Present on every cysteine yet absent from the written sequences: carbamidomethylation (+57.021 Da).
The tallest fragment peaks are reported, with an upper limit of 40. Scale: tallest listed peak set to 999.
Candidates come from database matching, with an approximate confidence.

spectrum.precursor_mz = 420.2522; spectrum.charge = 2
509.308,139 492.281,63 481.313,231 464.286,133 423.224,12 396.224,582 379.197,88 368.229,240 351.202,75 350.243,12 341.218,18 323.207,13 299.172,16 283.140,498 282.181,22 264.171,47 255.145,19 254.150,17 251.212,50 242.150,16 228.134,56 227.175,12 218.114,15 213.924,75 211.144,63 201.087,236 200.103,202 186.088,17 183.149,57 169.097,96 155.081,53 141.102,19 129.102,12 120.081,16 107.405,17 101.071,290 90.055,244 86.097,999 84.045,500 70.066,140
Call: LPANLLQA
Est. probability: 99%
Modified residues: none
Chemical formula: C38H66N10O11
Calculated mass: 838.4913 Da
Mass error: -1.7 ppm
Matched intensity: 91%
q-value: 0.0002
Neutral mass: 838.490 Da
Peak assignments: 70.066 immonium P, 84.045 immonium Q-NH3, 86.097 immonium L/I, 90.055 y1, 101.071 immonium Q, 141.102 internal PA-CO, 169.097 internal PA, 183.149 a2, 186.088 internal AN, 200.103 y2-H2O, 201.087 y2-NH3, 211.144 b2, 218.114 y2, 227.175 internal LL, 228.134 internal NL, 242.150 internal LQ, 264.171 b3-H2O, 282.181 b3, 283.140 internal PAN, 299.172 internal ANL, 341.218 internal NLL, 368.229 a4, 379.197 b4-NH3, 396.224 b4, 481.313 a5, 492.281 b5-NH3, 509.308 b5

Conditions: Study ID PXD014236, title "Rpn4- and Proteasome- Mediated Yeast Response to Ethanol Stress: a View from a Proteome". Sample origin: Saccharomyces cerevisiae. For digestion, trypsin was used. The instrument in this experiment was Q Exactive HF.